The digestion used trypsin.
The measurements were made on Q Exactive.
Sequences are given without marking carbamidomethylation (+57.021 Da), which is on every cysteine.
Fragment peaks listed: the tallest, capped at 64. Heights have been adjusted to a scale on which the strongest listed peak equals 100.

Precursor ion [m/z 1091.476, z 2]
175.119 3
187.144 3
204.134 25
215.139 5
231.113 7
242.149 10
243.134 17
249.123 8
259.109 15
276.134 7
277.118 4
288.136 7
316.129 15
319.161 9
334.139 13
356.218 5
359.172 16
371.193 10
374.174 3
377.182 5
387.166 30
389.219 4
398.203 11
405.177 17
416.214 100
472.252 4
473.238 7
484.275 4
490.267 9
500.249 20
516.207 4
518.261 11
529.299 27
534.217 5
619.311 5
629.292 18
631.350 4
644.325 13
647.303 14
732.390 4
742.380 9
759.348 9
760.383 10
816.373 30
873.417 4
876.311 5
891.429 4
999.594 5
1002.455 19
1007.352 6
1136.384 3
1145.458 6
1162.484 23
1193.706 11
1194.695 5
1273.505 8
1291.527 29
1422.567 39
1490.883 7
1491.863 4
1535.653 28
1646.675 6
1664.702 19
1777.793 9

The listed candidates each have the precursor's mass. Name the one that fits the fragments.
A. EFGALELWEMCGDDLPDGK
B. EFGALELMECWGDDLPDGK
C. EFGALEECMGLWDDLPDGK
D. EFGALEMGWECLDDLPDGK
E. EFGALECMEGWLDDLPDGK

Answer: B (EFGALELMECWGDDLPDGK).

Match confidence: 0.99
What each peak is: y2 at 204.134, internal LE-CO at 215.139, internal GAL at 242.149, internal LE at 243.134, a2 at 249.123, b2-H2O at 259.109, internal FGA at 276.134, b2 at 277.118, b3-H2O at 316.129, y3 at 319.161, b3 at 334.139, internal LEL at 356.218, internal GALE at 371.193, internal ELM at 374.174, a4 at 377.182, b4-H2O at 387.166, internal FGAL at 389.219, y4-H2O at 398.203, b4 at 405.177, y4 at 416.214, a5 at 490.267, b5-H2O at 500.249, b5 at 518.261, y5 at 529.299, a6 at 619.311, b6-H2O at 629.292, y6 at 644.325, b6 at 647.303, a7 at 732.390, b7-H2O at 742.380, y7 at 759.348, b7 at 760.383, y8 at 816.373, b8-H2O at 873.417, b8 at 891.429, y9 at 1002.455, y10-NH3 at 1145.458, y10 at 1162.484, y11-H2O at 1273.505, y11 at 1291.527, y12 at 1422.567, y13 at 1535.653, y14-H2O at 1646.675, y14 at 1664.702, y15 at 1777.793